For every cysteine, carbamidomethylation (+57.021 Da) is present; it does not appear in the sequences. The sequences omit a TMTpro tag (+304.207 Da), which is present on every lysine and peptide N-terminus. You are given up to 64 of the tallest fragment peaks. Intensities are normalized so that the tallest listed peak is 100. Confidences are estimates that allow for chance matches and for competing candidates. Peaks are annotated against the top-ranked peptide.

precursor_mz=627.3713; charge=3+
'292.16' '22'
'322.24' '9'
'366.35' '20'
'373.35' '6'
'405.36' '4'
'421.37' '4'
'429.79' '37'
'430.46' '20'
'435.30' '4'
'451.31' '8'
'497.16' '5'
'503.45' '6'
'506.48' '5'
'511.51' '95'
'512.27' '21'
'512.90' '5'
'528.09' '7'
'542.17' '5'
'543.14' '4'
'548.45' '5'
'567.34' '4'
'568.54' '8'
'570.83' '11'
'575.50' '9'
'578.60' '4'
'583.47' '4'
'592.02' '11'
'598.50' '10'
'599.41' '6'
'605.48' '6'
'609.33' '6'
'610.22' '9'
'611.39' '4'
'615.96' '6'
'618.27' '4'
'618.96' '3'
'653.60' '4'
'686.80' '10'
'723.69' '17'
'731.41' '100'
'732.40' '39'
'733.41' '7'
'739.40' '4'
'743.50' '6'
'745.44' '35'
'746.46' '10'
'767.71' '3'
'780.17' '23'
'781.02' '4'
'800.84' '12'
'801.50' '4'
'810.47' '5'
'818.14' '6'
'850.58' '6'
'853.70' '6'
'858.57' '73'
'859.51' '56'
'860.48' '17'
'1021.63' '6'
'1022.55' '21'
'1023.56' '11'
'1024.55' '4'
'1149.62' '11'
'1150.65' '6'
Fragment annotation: {"322.24": "y2 +FR", "435.30": "y3 +I", "731.41": "y6 +PQA", "366.35": "y6++", "430.46": "y7++ +Q", "1022.55": "y8 +Y", "568.54": "y9++ +I", "745.44": "b4", "858.57": "b5 +I", "1021.63": "b6 +Y", "511.51": "b6++", "1149.62": "b7 +Q", "575.50": "b7++", "723.69": "b10++ +PQA", "780.17": "b11++ +I", "853.70": "b12++ +F", "732.40": "y6 iso1", "746.46": "b4 iso1", "1023.56": "y8 iso1", "1150.65": "b7 iso1"}
Possible identities:
1) VLDIIYQPQAIFR, 99%
Precursor error: +1.5 ppm
Explained intensity: 58%
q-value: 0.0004
Species: Homo sapiens
Neutral mass: 1879.092 Da
Stretches of unproven order: V1-I4, P8-A10

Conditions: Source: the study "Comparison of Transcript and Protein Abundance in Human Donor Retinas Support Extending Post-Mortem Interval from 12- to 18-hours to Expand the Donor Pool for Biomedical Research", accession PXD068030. Organism of origin: Homo sapiens. Experimental condition: material: retina (macular punch inferior to fovea); mixed in multiplex: post-mortem interval 12 h and 18 h, 7 donors; fraction: high pH fraction 34% acetonitrile. Digestion: trypsin. How were the spectra acquired? On Orbitrap Eclipse, using CID. Expect fragment mass errors of up to 0.5 m/z.